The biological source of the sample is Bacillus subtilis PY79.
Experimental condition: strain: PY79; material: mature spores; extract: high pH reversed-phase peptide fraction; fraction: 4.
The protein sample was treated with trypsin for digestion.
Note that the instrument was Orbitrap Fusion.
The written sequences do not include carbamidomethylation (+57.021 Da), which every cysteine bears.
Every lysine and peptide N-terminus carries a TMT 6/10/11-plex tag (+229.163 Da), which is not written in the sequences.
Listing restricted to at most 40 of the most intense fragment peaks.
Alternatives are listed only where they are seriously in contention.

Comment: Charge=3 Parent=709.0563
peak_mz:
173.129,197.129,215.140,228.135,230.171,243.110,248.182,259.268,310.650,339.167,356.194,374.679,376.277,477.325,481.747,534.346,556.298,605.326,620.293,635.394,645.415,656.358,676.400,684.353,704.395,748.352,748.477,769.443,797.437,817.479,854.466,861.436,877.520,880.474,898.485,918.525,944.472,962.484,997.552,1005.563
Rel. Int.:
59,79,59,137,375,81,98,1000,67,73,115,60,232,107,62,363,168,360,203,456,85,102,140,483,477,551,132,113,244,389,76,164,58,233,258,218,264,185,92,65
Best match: FNNVLTSN(+0.98)GAEITGTK 85%
Mods: deamidation on N8
Calculated mass: 2124.1468 Da
Mass error: +0.1 ppm
Share of listed intensity explained: 40%
Cleavages seen: 11 of 15
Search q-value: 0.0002
Observed mass: 2124.147 Da
Annotation: 376.277: y1, 477.325: y2, 534.346: y3, 635.394: y4, 748.477: y5, 877.520: y6, 605.326: b3, 704.395: b4, 817.479: b5, 918.525: b6, 1005.563: b7, 676.400: a4, 230.171: tag ion